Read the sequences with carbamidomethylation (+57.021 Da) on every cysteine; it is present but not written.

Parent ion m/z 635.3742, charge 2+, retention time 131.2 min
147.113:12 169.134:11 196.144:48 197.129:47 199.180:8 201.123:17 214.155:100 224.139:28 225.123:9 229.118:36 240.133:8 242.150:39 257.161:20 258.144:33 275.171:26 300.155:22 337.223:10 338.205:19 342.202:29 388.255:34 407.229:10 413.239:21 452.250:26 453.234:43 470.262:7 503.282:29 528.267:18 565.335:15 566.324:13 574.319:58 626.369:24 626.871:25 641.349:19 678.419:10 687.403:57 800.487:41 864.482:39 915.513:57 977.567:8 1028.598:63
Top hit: QILDLLADIQK (0.99)
Mods: none | Precursor error: -0.1 ppm | Bonds covered: 9 of 10 | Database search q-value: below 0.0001 | Precursor neutral mass: 1268.734 Da
Peak identities:
  147.11 y1
  275.17 y2
  388.26 y3
  503.28 y4
  574.32 y5
  687.40 y6
  800.49 y7
  915.51 y8
  1028.60 y9
  242.15 b2
  470.26 b4
  257.16 y2-H2O
  258.14 y2-NH3
  224.14 b2-H2O
  225.12 b2-NH3
  337.22 b3-H2O
  338.21 b3-NH3
  452.25 b4-H2O
  453.23 b4-NH3
  565.34 b5-H2O
  566.32 b5-NH3
  678.42 b6-H2O
  864.48 b8-H2O
  977.57 b9-H2O
  214.16 a2
  626.37 precursor-H2O(2+)
  201.12 internal LD-CO
  229.12 internal LD
  300.16 internal LAD
  342.20 internal ILD
  413.24 internal DLLA
  626.87 precursor-H2O(2+) iso1

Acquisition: Experimental condition: organism: Bdellovibrio bacteriovorus; material: cells; extract: whole cell extract; method: Q Exactive, HCD, 120 min gradient. Proteins were subjected to digestion with trypsin. Fragmentation method: HCD.